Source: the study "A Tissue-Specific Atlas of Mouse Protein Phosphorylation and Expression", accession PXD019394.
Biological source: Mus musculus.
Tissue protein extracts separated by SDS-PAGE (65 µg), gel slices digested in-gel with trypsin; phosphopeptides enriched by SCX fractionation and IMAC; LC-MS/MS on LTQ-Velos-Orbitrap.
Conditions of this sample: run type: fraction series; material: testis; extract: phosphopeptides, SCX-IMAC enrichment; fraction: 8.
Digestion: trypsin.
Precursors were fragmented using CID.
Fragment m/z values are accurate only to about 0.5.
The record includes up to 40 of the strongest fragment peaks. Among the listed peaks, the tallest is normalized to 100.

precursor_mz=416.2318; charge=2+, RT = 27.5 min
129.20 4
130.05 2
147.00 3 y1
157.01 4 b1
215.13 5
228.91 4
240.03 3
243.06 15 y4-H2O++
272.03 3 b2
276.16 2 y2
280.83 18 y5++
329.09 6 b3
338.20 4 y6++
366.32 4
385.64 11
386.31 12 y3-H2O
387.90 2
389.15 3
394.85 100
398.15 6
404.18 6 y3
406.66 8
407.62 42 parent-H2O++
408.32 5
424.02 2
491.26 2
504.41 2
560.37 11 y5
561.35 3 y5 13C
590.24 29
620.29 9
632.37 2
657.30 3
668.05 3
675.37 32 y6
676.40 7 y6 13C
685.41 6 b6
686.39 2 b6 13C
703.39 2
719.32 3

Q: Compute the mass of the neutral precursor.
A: 830.449 Da, found by subtracting 1.00728 from the m/z and multiplying the difference by 2.

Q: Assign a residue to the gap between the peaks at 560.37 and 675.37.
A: That is a gap of 115.00, so it matches aspartate (D) (residue mass 115.03).

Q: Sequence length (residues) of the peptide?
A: It contains 7 residues.

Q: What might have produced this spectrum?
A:
1. (carb)-LDGVKEK | strong, 90%

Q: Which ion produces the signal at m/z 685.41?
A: Peak m/z 685.41 -> b6: the first 6 residues (LDGVKE), charge 1+.

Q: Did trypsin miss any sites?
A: 1, on the C-terminal side of K5.

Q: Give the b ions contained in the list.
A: b1, b2, b3 and b6.

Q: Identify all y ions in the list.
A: y1, y2, y3, y5 and y6.